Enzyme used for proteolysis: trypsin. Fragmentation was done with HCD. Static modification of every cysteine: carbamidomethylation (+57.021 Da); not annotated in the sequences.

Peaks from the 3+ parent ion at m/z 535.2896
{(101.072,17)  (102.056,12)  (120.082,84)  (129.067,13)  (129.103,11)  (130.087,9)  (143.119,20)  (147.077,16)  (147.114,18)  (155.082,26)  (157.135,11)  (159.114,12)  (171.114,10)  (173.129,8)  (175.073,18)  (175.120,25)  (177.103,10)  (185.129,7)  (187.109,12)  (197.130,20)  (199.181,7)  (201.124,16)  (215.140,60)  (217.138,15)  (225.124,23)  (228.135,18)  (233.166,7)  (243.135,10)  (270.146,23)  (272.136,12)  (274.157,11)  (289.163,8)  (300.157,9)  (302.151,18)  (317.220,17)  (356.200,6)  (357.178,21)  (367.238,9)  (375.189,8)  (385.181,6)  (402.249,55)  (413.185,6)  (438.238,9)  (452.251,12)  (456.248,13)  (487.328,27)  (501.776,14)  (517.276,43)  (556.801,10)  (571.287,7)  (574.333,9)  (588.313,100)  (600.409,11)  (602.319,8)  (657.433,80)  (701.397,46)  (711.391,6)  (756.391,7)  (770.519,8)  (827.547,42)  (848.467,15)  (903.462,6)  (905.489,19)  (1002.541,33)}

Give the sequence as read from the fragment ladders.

Converting the precursor at m/z 535.2896 (3+) to neutral mass gives 1602.847 Da.

Start at 19.018 (water plus a proton) and follow the y series from the C-terminus:
y1 175.120: +156.102 = R
y2 289.163: +114.043 = N
y3 402.249: +113.086 = L/I
y4 517.276: +115.027 = D
y5 588.313: +71.037 = A
y6 701.397: +113.084 = L/I
y7 848.467: +147.070 = F
y8 905.489: +57.022 = G
y9 1002.541: +97.052 = P
From: last y ion; to: whole peptide (MH+); difference: 601.31 = an unassigned stretch

The b series is read from the N-terminus and starts from a proton (1.007):
b2 175.073: +174.066 = a mass that would fit S + S
b4 375.189: +200.116 = a gap (could be L/I + S, or T + V, in either order)
b6 602.319: +227.130 = a gap (could be A + R, or L/I + N, or Q + V, in either order)
b8 756.391: +154.072 = a gap (could be G + P, in either order)
b9 903.462: +147.071 = F

Putting the steps together: [174.066][200.116][227.130]PGFLADLNR. This is not a full sequence. L stands for leucine or isoleucine, which have the same mass.

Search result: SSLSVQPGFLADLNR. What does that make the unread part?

Gap 174.066 -> SS (174.064)
Gap 200.116 -> LS (200.116)
Gap 227.130 -> VQ (227.127)
Its calculated mass is 1602.837 Da, and the precursor gives 1602.847.

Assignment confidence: high
Peak annotations:
- imm Q, 101.072
- imm F, 120.082
- a2, 147.077
- internal PG, 155.082
- internal LA-CO, 157.135
- internal SV-CO, 159.114
- internal SL-CO, 173.129
- b2, 175.073
- y1, 175.120
- internal LA, 185.129
- internal SV, 187.109
- internal SL, 201.124
- internal VQ, 228.135
- b3-H2O, 270.146
- y2-NH3, 272.136
- y2, 289.163
- internal LAD, 300.157
- internal PGF, 302.151
- b4-H2O, 357.178
- b4, 375.189
- y3, 402.249
- b5-H2O, 456.248
- y9^2, 501.776
- y4, 517.276
- y10-H2O^2, 556.801
- y5-NH3, 571.287
- y5, 588.313
- b6, 602.319
- y6, 701.397
- b8, 756.391
- y7, 848.467
- b9, 903.462
- y8, 905.489
- y9, 1002.541